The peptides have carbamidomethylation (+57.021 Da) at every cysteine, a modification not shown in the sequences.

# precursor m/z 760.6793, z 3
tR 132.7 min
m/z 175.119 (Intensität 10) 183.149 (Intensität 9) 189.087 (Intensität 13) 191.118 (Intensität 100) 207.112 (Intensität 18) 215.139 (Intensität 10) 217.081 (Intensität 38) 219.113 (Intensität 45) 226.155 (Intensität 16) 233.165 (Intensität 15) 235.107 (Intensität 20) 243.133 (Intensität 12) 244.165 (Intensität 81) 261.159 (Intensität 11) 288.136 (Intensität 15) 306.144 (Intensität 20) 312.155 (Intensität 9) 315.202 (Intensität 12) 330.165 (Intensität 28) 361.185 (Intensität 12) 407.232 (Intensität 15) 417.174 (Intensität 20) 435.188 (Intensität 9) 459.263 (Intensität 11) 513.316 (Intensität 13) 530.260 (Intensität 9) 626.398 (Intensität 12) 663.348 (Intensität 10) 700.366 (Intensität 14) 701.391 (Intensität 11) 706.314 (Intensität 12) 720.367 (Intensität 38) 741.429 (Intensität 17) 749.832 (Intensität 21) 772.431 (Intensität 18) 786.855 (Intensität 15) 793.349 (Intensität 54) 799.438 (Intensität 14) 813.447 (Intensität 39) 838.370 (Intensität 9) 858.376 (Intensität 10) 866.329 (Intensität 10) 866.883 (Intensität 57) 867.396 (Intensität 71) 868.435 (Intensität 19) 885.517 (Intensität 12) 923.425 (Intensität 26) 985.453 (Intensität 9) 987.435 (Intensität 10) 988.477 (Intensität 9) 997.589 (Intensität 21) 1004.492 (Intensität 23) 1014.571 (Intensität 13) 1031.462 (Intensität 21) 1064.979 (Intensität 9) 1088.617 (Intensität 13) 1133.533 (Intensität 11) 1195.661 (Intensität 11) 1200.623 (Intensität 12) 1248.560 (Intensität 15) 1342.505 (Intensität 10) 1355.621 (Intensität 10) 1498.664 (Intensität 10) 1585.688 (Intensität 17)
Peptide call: AFSELFSSYDEHFGGFGSAPK (prob. 99%)
Modified residues: none
Elemental formula: C106H142N24O33
Monoisotopic mass: 2279.0171 Da
Precursor mass error: -0.5 ppm
Explained intensity: 64%
Bond coverage: 14 of 20
Protein match: Spermatogenesis-associated protein 20-like TRX domain-containing protein (aq_2146, O67902)
Order not fixed by the main ion series: A1-F2, H12-F13, G15-S18, P20-K21
Peak identities: y2 +PK at 244.165 | y3 +A at 315.202 | y7 at 663.348 | y8 +G at 720.367 | y10 +HF at 1004.492 | y11 +E at 1133.533 | y12 +D at 1248.560 | y13^2 +Y at 706.314 | y14 +S at 1498.664 | y14^2 at 749.832 | y15 +S at 1585.688 | y15^2 at 793.349 | y16^2 +F at 866.883 | y17^2 +L at 923.425 | y19^2 +SE at 1031.462 | b2 +AF at 219.113 | b3 +S at 306.144 | b4 +E at 435.188 | y2-18 at 226.155 | y16-17^2 at 858.376 | b3-18 at 288.136 | b4-18 at 417.174 | b5-18 at 530.260 | a2 at 191.118 | internal-SE-28 at 189.087 | internal-FS-28 at 207.112 | internal-EL-28 at 215.139 | internal-SE at 217.081 | internal-LF-28 at 233.165 | internal-FS at 235.107 | internal-EL at 243.133 | internal-LF at 261.159 | internal-SEL-18 at 312.155 | internal-SEL at 330.165

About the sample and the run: Organism: Aquifex aeolicus. The enzyme used for digestion was trypsin. The peptide ions were fragmented by HCD; the mass spectrometer was Q Exactive.